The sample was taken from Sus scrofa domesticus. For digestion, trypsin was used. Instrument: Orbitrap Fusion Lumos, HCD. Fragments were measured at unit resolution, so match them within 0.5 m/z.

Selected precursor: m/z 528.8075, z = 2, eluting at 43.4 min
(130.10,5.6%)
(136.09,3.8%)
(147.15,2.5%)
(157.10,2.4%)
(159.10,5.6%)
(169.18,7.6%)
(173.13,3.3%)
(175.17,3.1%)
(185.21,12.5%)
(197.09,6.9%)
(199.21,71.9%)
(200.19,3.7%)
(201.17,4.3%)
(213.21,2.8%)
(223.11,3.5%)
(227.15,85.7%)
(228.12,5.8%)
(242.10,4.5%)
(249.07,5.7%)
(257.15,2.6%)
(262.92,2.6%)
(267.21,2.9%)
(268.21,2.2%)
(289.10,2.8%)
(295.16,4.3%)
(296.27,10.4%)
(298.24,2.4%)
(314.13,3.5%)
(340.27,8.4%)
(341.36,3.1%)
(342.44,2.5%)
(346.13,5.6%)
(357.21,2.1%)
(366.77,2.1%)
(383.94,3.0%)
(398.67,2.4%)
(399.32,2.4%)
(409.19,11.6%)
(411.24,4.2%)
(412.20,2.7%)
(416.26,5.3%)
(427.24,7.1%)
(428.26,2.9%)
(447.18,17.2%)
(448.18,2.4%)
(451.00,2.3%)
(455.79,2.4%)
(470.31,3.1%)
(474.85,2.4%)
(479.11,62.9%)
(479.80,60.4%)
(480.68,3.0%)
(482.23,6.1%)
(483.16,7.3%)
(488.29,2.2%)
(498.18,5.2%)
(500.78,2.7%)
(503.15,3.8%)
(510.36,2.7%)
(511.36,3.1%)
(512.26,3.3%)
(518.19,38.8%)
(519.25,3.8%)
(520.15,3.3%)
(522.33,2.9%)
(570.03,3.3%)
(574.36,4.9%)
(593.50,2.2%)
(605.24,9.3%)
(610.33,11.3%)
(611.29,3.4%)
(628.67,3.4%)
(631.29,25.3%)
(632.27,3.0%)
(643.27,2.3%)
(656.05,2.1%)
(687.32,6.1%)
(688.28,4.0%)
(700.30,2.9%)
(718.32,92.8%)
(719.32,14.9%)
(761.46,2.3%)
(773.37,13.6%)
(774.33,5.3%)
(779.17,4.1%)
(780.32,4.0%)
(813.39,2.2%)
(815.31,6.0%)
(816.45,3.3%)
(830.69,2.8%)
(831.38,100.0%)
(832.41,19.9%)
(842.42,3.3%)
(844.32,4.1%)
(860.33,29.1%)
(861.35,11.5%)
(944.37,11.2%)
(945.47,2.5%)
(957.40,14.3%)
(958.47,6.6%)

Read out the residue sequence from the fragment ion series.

For the precursor at m/z 528.8075 in charge state 2+, the neutral mass is 1055.600 Da.

y series, read from the C-terminus, starting from water plus a proton (19.018):
y(n) 185.21: +166.19 = a gap that this step does not resolve
y(n) 298.24: +113.03 = L/I
y(n) 411.24: +113.00 = L/I
y(n) 482.23: +70.99 = A
y(n) 610.33: +128.10 = K/Q
y(n) 773.37: +163.04 = Y
y(n) 860.33: +86.96 = S
y(n) 957.40: +97.07 = P
The last y ion falls 99.21 short of MH+, which corresponds to V

b ions: N-terminus first, starting mass one proton (1.007):
b2 197.09: +196.08 = possibly P + V (order not shown)
b4 447.18: +250.09 = possibly H + L/I, or S + Y (order not shown)

Partial sequence: VPSY(K/Q)ALL<166.19>. Leu and Ile weigh the same, so both are written L.

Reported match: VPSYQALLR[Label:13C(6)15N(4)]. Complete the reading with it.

166.19 = R[Label:13C(6)15N(4)] (calculated 166.109)
Peptide mass: 1055.600 Da (calculated).

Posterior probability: 99%
Assigned peaks:
y1 185.21
y2 298.24
y3 411.24
y4 482.23
y5 610.33
y6 773.37
y7 860.33
y8 957.40
y8^2 479.11
b2 197.09
b4 447.18
y7-H2O 842.42
immonium Y 136.09
b4 iso1 448.18
y5 iso1 611.29
y6 iso1 774.33
y7 iso1 861.35
y8 iso1 958.47